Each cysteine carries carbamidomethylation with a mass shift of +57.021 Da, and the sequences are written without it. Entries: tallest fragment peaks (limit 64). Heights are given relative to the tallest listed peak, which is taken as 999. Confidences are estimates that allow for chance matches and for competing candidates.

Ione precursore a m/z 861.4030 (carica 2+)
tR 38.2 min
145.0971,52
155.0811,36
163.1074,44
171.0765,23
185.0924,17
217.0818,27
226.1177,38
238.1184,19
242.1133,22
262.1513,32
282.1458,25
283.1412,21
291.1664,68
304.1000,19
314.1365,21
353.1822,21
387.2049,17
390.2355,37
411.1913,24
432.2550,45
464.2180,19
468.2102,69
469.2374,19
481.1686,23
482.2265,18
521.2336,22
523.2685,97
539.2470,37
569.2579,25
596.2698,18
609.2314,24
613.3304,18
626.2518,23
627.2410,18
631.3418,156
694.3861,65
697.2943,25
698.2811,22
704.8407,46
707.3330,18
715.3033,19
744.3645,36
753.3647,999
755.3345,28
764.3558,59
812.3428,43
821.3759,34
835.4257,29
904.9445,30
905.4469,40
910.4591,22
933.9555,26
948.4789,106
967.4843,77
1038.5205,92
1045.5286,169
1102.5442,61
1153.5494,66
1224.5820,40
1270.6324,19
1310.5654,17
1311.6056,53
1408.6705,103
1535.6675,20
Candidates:
- TDPPSADAGTDYVGISR	0.99
Calculated mass: 1720.7904 Da | Bonds covered: 11 of 16 | Protein's organism: Bos taurus | Neutral mass: 1720.791 Da | Residues the ladder does not order: T1-D2, T10-D11, Y12-V13, G14-I15, S16-R17
Matched peaks:
262.1513	y2 +SR
432.2550	y4 +GI
694.3861	y6 +YV
910.4591	y8 +TD
967.4843	y9 +G
1038.5205	y10 +A
1153.5494	y11 +D
1224.5820	y12 +A
1311.6056	y13 +S
1408.6705	y14 +P
704.8407	y14^2+
753.3647	y15^2+ +P
217.0818	b2 +TD
314.1365	b3 +P
411.1913	b4 +P
569.2579	b6 +SA
812.3428	b9 +DAG
744.3645	y15-H2O^2+
185.0924	int(PS)
282.1458	int(PPS)
353.1822	int(PPSA)
468.2102	int(PPSAD)
539.2470	int(PPSADA)

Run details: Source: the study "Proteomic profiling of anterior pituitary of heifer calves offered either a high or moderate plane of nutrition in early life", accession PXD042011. The sample material stems from Bos taurus. Conditions of this sample: material: anterior pituitary; treatment: high plane of nutrition; time: 21 weeks of age. Digestion was done with trypsin. Fragmentation was carried out by HCD, with Q Exactive HF as the instrument.